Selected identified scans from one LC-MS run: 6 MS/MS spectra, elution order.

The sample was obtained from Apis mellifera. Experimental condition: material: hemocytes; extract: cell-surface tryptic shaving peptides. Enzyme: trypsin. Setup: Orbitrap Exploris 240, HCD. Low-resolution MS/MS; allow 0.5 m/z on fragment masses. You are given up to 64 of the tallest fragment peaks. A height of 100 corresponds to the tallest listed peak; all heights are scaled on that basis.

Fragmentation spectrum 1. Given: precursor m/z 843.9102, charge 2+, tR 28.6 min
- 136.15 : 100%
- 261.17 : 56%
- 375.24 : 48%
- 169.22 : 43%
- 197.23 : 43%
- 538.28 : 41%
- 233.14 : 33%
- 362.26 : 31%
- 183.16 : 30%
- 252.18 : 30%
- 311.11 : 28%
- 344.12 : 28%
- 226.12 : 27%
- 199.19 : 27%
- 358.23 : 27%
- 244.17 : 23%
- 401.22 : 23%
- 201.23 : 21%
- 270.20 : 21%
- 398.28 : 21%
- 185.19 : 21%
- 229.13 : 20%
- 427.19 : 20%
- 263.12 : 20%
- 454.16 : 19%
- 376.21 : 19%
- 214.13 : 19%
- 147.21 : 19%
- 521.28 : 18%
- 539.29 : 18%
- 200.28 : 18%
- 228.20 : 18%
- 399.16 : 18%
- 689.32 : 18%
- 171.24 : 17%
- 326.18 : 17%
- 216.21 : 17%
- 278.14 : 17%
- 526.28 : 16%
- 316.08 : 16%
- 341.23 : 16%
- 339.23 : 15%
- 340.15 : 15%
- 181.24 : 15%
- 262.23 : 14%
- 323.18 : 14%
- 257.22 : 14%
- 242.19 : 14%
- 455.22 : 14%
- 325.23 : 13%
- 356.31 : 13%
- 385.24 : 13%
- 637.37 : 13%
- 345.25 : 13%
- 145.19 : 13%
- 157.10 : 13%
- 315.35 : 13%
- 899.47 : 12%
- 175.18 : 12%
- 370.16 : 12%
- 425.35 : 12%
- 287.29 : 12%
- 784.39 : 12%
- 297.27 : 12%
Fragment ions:
147.21,y1
375.24,y3
538.28,y4
637.37,y5
784.39,y6
899.47,y7
362.26,b3
689.32,b6
358.23,y3-NH3
521.28,y4-NH3
344.12,b3-H2O
233.14,a2
244.17,y2-NH3 or b2-NH3
261.17,y2 or b2
539.29,y4+i
ID: YPTAQQVDFVYNNK
Posterior probability: 0.99
Cleavages seen: 8 of 13
Species: Apis mellifera
Precursor neutral mass: 1685.806 Da

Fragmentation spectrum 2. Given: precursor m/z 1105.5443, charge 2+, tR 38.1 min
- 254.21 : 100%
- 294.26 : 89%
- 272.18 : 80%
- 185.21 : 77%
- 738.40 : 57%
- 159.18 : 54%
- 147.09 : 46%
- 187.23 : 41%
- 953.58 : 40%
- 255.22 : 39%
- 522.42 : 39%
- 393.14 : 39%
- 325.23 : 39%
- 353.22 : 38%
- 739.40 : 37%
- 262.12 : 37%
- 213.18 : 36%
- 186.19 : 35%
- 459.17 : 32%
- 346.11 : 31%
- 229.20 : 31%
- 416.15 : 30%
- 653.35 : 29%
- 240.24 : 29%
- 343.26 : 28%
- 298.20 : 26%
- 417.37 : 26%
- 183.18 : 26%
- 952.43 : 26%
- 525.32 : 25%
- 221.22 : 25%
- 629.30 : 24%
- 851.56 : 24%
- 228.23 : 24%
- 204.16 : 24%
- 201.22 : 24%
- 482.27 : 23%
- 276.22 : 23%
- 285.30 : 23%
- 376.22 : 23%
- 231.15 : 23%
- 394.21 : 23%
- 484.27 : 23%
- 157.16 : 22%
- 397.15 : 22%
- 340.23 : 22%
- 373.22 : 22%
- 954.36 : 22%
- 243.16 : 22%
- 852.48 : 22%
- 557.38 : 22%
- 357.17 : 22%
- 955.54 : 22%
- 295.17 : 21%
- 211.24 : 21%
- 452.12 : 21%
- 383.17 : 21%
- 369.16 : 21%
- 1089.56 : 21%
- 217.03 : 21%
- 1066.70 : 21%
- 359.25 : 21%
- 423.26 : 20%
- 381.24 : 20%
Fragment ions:
147.09,y1
294.26,y2
393.14,y3
522.42,y4
738.40,y6
851.56,y7
952.43,y8
185.21,b2
272.18,b3
276.22,y2-H2O
376.22,y3-NH3
254.21,b3-H2O
353.22,b4-H2O
482.27,b5-H2O
157.16,a2
343.26,a4
ID: LASVETNNDSNITLSEEVFK
Posterior probability: 0.90
Cleavages seen: 9 of 19
Species: Apis mellifera
Precursor neutral mass: 2209.074 Da

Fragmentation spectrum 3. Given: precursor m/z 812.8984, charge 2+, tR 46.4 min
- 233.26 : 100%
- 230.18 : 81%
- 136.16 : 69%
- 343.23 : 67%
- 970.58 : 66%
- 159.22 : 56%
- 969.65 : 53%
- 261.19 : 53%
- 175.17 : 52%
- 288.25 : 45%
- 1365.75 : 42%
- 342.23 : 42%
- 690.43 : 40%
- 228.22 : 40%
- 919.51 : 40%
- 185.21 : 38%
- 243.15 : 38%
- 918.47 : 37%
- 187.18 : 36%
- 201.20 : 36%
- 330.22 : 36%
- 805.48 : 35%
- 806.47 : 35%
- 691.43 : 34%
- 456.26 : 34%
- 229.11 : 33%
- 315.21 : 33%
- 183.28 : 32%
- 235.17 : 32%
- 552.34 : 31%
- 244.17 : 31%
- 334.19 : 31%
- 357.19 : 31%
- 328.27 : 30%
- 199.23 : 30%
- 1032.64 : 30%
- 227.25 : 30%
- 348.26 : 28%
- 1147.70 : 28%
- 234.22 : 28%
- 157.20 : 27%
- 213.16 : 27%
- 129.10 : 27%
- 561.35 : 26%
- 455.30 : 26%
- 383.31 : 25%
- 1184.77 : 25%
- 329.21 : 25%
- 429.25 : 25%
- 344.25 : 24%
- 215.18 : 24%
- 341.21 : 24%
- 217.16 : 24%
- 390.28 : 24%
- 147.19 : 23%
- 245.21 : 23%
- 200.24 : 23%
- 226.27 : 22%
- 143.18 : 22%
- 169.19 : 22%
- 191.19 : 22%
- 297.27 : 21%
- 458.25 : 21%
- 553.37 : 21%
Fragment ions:
175.17,y1
288.25,y2
561.35,y5
690.43,y6
805.48,y7
918.47,y8
261.19,b2
348.26,b3
157.20,y1-H2O
243.15,b2-H2O
330.22,b3-H2O
233.26,a2
ID: LFSMDLIDESGEIR
Posterior probability: 0.99
Cleavages seen: 8 of 13
Species: Apis mellifera
Precursor neutral mass: 1623.782 Da

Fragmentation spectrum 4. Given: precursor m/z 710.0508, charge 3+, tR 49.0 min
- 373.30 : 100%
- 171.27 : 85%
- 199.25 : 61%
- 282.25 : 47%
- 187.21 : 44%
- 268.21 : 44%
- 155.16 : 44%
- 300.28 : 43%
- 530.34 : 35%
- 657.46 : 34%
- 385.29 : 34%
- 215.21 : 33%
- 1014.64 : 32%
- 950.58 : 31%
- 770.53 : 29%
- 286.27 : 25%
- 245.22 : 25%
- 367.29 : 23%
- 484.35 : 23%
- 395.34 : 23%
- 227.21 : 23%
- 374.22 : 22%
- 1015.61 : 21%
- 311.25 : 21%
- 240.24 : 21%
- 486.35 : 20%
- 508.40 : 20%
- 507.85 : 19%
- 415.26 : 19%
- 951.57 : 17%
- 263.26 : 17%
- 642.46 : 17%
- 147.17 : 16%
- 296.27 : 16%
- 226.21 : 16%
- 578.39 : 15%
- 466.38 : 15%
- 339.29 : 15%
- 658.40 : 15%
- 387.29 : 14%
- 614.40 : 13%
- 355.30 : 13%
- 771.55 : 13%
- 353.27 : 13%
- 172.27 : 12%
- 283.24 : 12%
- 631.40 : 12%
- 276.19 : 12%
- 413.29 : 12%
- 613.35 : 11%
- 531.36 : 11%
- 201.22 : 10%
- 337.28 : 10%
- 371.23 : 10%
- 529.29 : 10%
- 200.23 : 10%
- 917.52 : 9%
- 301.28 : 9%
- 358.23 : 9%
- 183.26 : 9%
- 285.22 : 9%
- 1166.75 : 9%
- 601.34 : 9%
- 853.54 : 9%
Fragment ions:
147.17,y1
276.19,y2
373.30,y3
187.21,y3^2
486.35,y4
657.46,y6
770.53,y7
917.52,y8
1014.64,y9
199.25,b2
300.28,b3
413.29,b4
484.35,b5
355.30,y3-H2O
282.25,b3-H2O
395.34,b4-H2O
466.38,b5-H2O
171.27,a2
374.22,y3+i
658.40,y6+i
771.55,y7+i
1015.61,y9+i
ID: VVTIAPGIFDTPM(+15.99)LGNLPEK
Posterior probability: 0.99
Cleavages seen: 12 of 19
Species: Apis mellifera
Precursor neutral mass: 2127.131 Da

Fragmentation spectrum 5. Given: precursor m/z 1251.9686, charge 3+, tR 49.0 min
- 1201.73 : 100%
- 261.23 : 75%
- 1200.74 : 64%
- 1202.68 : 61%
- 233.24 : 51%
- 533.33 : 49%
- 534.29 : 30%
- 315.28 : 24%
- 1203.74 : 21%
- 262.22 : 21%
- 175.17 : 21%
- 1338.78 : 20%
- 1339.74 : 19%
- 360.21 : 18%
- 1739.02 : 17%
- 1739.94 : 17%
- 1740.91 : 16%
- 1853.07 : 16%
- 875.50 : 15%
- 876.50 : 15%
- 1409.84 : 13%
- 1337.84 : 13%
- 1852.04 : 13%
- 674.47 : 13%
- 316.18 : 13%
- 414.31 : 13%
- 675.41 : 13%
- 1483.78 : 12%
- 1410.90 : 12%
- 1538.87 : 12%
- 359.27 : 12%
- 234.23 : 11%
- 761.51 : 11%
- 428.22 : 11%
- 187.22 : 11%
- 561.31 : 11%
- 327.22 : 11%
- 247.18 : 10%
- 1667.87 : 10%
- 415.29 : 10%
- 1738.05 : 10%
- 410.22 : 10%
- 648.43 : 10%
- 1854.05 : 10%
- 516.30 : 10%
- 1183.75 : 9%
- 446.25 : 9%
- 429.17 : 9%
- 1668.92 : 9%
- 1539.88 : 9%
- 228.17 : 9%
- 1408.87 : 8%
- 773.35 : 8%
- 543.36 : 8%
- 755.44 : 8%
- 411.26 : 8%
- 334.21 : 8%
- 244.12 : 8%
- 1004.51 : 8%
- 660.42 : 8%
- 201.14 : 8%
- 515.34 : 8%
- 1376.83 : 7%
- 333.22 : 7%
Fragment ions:
175.17,y1
359.27,y3
446.25,y4
533.33,y5
648.43,y6
761.51,y7
875.50,y8
1004.51,y9
1200.74,y11
1337.84,y12
1408.87,y13
261.23,b2
360.21,b3
428.22,y4-H2O
515.34,y5-H2O
543.36,y10-H2O^2
660.42,y12-H2O^2
244.12,b2-NH3
674.47,b7-H2O
233.24,a2
516.30,b5-H2O or y5-NH3
ID: IFVSSGTVTINENNSVQILAEEAHPVENLDSSAIR
Posterior probability: 0.90
Cleavages seen: 13 of 34
Species: Apis mellifera
Precursor neutral mass: 3752.884 Da

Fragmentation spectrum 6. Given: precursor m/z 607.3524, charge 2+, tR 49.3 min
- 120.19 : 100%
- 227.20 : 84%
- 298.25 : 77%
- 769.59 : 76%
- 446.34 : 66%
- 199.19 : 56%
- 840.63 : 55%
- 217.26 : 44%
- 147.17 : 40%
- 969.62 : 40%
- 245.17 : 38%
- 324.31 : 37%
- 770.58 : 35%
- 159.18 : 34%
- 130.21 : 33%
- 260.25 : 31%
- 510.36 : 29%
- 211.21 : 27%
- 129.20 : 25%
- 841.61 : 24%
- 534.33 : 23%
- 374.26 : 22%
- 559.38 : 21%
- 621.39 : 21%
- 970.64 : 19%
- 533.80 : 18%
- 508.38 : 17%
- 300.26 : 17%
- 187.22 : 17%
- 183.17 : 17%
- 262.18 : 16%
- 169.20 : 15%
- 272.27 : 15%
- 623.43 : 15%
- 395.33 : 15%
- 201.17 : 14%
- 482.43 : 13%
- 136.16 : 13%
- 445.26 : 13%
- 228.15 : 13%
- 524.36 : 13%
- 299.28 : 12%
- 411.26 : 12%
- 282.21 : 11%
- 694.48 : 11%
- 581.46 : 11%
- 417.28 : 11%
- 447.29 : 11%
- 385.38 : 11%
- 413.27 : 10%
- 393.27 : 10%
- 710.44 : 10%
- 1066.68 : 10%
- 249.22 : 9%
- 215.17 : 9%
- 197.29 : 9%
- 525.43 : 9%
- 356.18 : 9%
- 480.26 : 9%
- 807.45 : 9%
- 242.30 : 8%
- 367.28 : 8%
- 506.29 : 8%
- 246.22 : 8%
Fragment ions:
147.17,y1
260.25,y2
446.34,y3
559.38,y4
769.59,y6
385.38,y6^2
840.63,y7
969.62,y8
1066.68,y9
245.17,b2
374.26,b3
445.26,b4
129.20,y1-H2O
242.30,y2-H2O
227.20,b2-H2O
356.18,b3-H2O
524.36,b5-H2O
217.26,a2
417.28,a4
159.18,imm(W)
447.29,y3+i
770.58,y6+i
841.61,y7+i
970.64,y8+i
ID: FPEAPLIWLK
Posterior probability: 0.99
Cleavages seen: 8 of 9
Species: Apis mellifera
Precursor neutral mass: 1212.690 Da